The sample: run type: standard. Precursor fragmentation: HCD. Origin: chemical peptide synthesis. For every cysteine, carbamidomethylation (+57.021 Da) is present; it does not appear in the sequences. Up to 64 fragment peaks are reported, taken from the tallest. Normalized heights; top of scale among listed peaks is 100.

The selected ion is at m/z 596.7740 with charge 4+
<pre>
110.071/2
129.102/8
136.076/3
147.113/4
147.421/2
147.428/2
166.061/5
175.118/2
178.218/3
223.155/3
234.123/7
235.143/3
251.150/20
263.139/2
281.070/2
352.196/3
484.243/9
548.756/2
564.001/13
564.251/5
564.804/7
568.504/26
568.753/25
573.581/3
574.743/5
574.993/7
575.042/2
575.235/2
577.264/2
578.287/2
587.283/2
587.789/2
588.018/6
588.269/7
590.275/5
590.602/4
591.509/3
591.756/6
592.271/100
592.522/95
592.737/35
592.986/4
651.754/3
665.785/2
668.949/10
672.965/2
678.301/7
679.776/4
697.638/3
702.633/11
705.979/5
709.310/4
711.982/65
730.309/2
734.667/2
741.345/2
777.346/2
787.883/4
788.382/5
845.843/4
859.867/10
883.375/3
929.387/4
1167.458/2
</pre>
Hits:
1) IHTGEKPYECSDCGRAFTQK	90%
Chemical formula: C100H154N30O34S2 | Explained intensity: 63% | Bond coverage: 6 of 19 | Precursor neutral mass: 2383.067 Da | Residues whose order the peaks leave open: G4-K6, P7-D12, C13-Q19
Peak labels: 592.271 p-H2O⁴⁺, 592.522 p-NH3⁴⁺, 711.982 y18³⁺, 568.504 y19⁴⁺, 568.753 y19⁴⁺ isotope, 251.150 b2, 859.867 y14²⁺, 484.243 y8²⁺, 129.102 y1-H2O, 678.301 y17³⁺, 147.113 y1, 709.310 b12²⁺, 573.581 y14³⁺, 136.076 Imm-Y, 352.196 b3, 223.155 a2, 110.071 Imm-H